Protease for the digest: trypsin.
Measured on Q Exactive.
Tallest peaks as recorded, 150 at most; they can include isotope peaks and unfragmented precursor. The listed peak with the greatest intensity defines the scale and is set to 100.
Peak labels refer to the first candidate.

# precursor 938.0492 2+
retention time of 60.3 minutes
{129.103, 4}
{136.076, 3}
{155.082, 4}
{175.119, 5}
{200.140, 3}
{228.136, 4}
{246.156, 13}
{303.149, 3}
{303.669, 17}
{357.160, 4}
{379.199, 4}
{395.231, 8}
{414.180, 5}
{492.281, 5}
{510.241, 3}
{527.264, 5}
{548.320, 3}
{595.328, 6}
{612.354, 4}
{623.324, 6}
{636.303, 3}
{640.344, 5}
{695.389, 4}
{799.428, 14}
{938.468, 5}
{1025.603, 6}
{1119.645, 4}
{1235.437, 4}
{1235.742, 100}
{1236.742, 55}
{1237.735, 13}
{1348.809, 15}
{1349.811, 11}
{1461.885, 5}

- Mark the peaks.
  y1+ = 175.119, y2+ = 246.156, y7+ = 799.428, y9+ = 1025.603, y11+ = 1235.742, y12+ = 1348.809, y13+ = 1461.885, b2+ = 155.082, b4+ = 414.180, b5+ = 527.264, b6+ = 640.344, b5-NH3+ = 510.241, b6-NH3+ = 623.324, a6+ = 612.354, int(PMQ) = 357.160, y11+ isotope = 1236.742, y11+ 2nd isotope = 1237.735, y12+ isotope = 1349.811

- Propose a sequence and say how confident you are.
  GPMQLLPILLPLVEDAR (prob. 99%)

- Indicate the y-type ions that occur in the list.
  y1, y2, y7, y9, y11, y12 and y13.

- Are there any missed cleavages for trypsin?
  Zero.

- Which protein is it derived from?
  Short chain dehydrogenase (C5615_01390, A0A2S8J5J2, Burkholderia cepacia), residues 106 to 122 (shared; other genes: 11).

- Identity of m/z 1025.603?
  That's y9+ at m/z 1025.603, in other words the last 9 residues (LLPLVEDAR), charge 1+.